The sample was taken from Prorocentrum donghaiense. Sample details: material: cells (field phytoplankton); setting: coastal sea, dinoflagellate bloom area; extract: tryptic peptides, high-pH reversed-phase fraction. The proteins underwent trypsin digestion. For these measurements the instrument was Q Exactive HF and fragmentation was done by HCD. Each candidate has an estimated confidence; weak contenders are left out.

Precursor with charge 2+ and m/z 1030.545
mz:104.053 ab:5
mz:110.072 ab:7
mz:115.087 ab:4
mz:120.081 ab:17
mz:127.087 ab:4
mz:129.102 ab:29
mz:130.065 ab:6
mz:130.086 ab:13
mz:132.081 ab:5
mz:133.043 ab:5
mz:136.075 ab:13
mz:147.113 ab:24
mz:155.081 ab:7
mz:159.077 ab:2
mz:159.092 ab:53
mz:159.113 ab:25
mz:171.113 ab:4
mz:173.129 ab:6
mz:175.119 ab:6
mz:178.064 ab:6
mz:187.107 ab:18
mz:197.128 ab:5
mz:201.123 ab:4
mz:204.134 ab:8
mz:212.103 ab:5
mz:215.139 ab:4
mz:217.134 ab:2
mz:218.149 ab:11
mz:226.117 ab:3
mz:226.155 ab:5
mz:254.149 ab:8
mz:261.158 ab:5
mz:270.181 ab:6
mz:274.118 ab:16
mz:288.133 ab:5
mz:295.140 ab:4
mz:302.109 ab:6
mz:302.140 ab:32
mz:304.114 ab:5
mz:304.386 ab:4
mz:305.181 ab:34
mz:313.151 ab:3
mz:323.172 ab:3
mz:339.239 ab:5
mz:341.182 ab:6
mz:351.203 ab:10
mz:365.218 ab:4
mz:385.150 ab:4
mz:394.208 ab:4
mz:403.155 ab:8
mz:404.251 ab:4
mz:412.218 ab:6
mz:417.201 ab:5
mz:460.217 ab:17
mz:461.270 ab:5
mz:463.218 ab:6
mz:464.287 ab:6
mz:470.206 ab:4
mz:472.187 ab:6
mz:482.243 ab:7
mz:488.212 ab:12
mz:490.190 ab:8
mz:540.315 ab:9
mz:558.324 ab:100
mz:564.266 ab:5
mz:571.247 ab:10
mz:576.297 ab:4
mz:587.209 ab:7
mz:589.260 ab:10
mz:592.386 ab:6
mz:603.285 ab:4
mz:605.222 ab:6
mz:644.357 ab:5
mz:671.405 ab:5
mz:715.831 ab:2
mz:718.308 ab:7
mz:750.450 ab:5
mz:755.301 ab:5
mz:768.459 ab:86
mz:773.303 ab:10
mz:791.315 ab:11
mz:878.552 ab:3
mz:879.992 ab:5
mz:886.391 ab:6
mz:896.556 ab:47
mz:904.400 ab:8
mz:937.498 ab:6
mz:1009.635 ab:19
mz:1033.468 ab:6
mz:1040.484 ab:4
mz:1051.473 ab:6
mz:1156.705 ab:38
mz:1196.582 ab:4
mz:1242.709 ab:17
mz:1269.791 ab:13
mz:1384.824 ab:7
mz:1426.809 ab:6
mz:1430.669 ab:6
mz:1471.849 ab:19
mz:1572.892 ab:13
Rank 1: SVDWTSDIFIKPLPGVSAK [0.90]
PTMs: none | Elemental formula: C96H150N22O28 | Share of listed intensity explained: 72% | Cleavages seen: 17 of 18 | Neutral mass: 2059.075 Da | Order taken from the database: S1-V2
Fragment annotation: [(120.08, "imm. F"), (127.09, "internal PG-CO"), (129.10, "y1-H2O"), (130.09, "y1-NH3"), (147.11, "y1"), (155.08, "internal PG"), (159.08, "internal SA"), (159.09, "imm. W"), (159.11, "a2"), (187.11, "b2"), (201.12, "y2-NH3"), (218.15, "y2"), (226.16, "internal KP"), (254.15, "internal PGV"), (261.16, "internal IF"), (288.13, "internal WT"), (304.11, "internal TSD"), (305.18, "y3"), (339.24, "internal IKP"), (341.18, "internal PGVS"), (365.22, "internal PLPG"), (404.25, "y4"), (412.22, "internal PGVSA"), (460.22, "a4"), (461.27, "y5"), (463.22, "internal SDIF"), (464.29, "internal PLPGV"), (470.21, "b4-H2O"), (488.21, "b4"), (490.19, "internal DWTS"), (540.32, "y6-H2O"), (558.32, "y6"), (571.25, "b5-H2O"), (589.26, "b5"), (671.41, "y7"), (750.45, "y8-H2O"), (768.46, "y8"), (773.30, "b7-H2O"), (791.32, "b7"), (878.55, "y9-H2O"), (879.99, "y16++"), (886.39, "b8-H2O"), (896.56, "y9"), (904.40, "b8"), (937.50, "y17++"), (1009.64, "y10"), (1033.47, "b9-H2O"), (1051.47, "b9"), (1156.71, "y11"), (1269.79, "y12"), (1384.82, "y13"), (1471.85, "y14"), (1572.89, "y15")]